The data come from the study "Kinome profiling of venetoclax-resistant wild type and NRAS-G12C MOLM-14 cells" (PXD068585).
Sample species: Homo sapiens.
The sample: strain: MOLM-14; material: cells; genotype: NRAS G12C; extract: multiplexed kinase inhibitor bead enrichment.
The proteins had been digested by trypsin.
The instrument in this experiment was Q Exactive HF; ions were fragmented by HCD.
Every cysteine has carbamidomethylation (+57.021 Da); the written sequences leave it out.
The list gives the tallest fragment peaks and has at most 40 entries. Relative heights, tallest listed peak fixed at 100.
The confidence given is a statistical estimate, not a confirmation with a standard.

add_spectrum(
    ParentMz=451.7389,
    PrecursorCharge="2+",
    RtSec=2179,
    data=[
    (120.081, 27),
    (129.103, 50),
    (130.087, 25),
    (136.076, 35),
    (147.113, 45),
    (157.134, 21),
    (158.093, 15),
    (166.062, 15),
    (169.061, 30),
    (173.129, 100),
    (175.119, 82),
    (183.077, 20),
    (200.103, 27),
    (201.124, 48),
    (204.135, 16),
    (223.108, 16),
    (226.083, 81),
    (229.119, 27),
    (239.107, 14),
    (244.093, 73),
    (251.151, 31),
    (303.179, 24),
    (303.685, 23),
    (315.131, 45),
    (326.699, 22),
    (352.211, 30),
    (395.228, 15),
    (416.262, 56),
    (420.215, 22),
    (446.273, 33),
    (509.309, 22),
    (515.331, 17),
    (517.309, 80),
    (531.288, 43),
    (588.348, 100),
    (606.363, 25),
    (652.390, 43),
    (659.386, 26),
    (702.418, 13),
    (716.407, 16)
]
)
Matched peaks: {"y1+ +R": 175.119, "y4+ +ATV": 446.273, "y5+ +A": 517.309, "y6+ +A": 588.348, "y7+ +A": 659.386, "y8+ +G": 716.407, "b3+ +[+42.0106]-GSG": 244.093, "b4+ +A": 315.131, "y1-NH3+": 158.093, "b2-H2O+": 169.061, "b3-H2O+": 226.083, "internal TV-CO": 173.129, "internal GAA": 200.103, "internal TV": 201.124}
Call: [+42.0106]-GSGAAAATVR
Certainty: 0.90
Modified residues: acetylation on the N-terminus; Theoretical neutral mass: 901.4617 Da; Precursor mass error: +1.7 ppm; Intensity explained: 52%; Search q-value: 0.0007; Protein: Conserved oligomeric Golgi complex subunit 5 (COG5, Q9UP83); Position in protein: 48-57; Species: Homo sapiens; Observed mass: 901.463 Da; Stretches of unproven order: G1-S2, A7-V9